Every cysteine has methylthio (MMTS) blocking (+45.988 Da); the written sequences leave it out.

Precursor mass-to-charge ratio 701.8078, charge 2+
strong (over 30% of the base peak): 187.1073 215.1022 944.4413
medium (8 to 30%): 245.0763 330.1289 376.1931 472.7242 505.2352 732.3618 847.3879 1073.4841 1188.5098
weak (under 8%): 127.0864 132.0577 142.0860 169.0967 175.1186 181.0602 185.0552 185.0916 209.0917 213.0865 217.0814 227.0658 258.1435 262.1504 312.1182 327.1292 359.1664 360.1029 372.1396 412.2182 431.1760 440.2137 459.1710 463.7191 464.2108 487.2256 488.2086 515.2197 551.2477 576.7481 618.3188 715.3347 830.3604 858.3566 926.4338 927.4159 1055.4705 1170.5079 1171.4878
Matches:
- DVDEPDNIENSR, 0.99
Mods: none | Theoretical neutral mass: 1401.6008 Da | Mass error: +0.2 ppm | Explained intensity: 94% | Observed mass: 1401.601 Da | Order not fixed by the main ion series: D1-V2
Annotated peaks:
175.1186	y1
185.0916	int PD-CO
187.1073	a2
213.0865	int PD
215.1022	b2
217.0814	int DE-CO
227.0658	int DE-H2O
245.0763	int DE
262.1504	y2
312.1182	b3-H2O
327.1292	int PDN
330.1289	b3
359.1664	y3-NH3
376.1931	y3
431.1760	a4
440.2137	int PDNI
459.1710	b4
463.7191	y8-H2O^2+
464.2108	y8-NH3^2+
472.7242	y8^2+
487.2256	y4-H2O
488.2086	y4-NH3
505.2352	y4
618.3188	y5
715.3347	y6-NH3
732.3618	y6
830.3604	y7-NH3
847.3879	y7
926.4338	y8-H2O
927.4159	y8-NH3
944.4413	y8
1055.4705	y9-H2O
1073.4841	y9
1170.5079	y10-H2O
1171.4878	y10-NH3
1188.5098	y10

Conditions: The sample was sourced from Marchantia polymorpha. Enzymatic digestion was performed using trypsin. Setup: Orbitrap Exploris 480, HCD.